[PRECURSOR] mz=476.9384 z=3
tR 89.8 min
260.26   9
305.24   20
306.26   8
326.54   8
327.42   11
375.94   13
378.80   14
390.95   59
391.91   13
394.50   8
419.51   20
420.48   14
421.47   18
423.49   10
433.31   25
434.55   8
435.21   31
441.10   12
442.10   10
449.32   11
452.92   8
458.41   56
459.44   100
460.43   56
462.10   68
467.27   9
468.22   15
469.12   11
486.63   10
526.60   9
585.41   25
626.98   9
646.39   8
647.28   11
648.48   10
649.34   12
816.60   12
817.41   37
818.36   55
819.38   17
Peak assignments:
260.26  y(2)
378.80  b(9)++
458.41  y(4)
467.27  b(6)-H2O
486.63  b(12)++
585.41  b(14)++
649.34  b(15)++
Shortlist: {"SAAAAIEAAGGTVVKL": "low"}
Observed mass: 1427.793 Da

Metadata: The biological source of the sample is Bacteroides thetaiotaomicron. Sample details: strain: 3731. The proteins were cleaved with trypsin. Instrument: LTQ Orbitrap Classic; fragmentation: CID. Fragment tolerance: 0.5 m/z.